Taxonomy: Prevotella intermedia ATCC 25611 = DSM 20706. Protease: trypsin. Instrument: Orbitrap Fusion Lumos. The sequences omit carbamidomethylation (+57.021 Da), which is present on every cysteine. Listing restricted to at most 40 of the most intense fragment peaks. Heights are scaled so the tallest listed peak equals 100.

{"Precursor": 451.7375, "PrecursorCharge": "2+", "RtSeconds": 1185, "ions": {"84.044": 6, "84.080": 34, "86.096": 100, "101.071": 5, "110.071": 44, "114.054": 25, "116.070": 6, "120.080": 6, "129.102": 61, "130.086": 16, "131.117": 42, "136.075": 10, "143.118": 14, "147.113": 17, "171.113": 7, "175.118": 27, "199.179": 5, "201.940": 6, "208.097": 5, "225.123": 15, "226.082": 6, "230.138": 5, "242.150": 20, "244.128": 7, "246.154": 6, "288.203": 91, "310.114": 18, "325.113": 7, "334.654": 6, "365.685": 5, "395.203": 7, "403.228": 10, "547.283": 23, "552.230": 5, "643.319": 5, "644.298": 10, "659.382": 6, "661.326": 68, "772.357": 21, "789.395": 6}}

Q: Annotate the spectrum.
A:
175.118,y1 +R
288.203,y2 +I
403.228,y3 +D
547.283,y5 +GS
661.326,y6 +N
242.150,b2 +LQ
643.319,y6-H2O
644.298,y6-NH3
772.357,y7-NH3
225.123,b2-NH3
84.044,imm. Q-NH3
86.096,imm. L/I
101.071,imm. Q

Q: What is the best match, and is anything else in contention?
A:
1) LQNGSDIR (near certain)

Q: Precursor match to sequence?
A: Theoretical m/z = 451.7381, thus error = -1.4 ppm.

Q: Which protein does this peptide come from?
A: Phosphomannomutase/phosphoglucomutase (CTM46_08120, A0A2D3LLE3), residues 6 to 13; it is shared, with other genes numbering 13.

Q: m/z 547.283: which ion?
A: m/z 547.283 = y5; the last 5 residues (GSDIR), charge 1+.